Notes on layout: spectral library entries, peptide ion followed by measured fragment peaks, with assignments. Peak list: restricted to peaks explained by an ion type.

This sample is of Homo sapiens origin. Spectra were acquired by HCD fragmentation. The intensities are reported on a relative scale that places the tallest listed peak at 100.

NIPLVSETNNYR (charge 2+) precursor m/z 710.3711
	136.077  24% <imm. Y>
	175.120  16% <y1>
	183.150  68% <int IP-CO>
	200.141  95% <a2>
	211.145  74% <int IP>
	228.135  27% <b2>
	310.214  23% <int PLV>
	596.806  48% <y10(2+)>
	667.323  20% <y5>
	796.359  18% <y6>
	883.394  99% <y7>
	982.464  97% <y8>
	1095.554  20% <y9>
	1192.605  100% <y10>
Posterior probability: 0.99

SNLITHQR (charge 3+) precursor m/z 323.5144
	110.072  15% <imm. H>
	174.088  5% <a2>
	175.119  17% <y1>
	185.056  11% <b2-NH3>
	199.181  25% <int LI-CO>
	200.140  13% <int NL-CO>
	202.083  18% <b2>
	215.139  4% <int IT>
	220.622  23% <y3(2+)>
	227.176  6% <int LI>
	228.135  6% <int NL>
	239.114  6% <int TH>
	262.139  4% <y4-H2O(2+)>
	271.146  48% <y4(2+)>
	286.152  5% <y2-NH3>
	303.177  22% <y2>
	327.688  20% <y5(2+)>
	384.230  11% <y6(2+)>
	432.738  43% <y7-NH3(2+)>
	440.237  32% <y3>
	524.258  6% <y4-NH3>
	541.285  100% <y4>
	654.369  19% <y5>
Posterior probability: 0.99